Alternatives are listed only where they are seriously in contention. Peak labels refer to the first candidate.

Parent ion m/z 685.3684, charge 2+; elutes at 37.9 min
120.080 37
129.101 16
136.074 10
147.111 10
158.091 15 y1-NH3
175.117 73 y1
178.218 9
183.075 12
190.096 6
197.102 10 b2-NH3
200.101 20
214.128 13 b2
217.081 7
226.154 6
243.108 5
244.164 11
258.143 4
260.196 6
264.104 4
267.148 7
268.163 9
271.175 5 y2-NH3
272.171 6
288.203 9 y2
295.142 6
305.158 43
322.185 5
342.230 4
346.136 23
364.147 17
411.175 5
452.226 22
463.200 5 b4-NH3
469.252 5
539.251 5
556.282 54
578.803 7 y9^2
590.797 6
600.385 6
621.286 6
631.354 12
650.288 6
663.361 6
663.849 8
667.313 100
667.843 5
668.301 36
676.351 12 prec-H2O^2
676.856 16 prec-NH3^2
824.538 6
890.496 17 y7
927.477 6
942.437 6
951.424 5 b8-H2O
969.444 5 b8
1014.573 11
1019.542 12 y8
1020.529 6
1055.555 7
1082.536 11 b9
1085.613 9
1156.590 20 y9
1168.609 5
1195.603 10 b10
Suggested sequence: GRHETTWTILR, high, 99%
Molecular formula: C60H96N20O17 | Theoretical neutral mass: 1368.7262 Da | Precursor error: -2.9 ppm | Explained intensity: 28% | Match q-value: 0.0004 | Organism: Homo sapiens | Observed mass: 1368.722 Da

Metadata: Taxon: Homo sapiens. Sample conditions: material: retinal pigment epithelium, organelle-enriched fraction; clinical group: early AMD (Minnesota Grading System stage 2). Proteolytic enzyme: trypsin. The spectra were recorded on Orbitrap Fusion Lumos.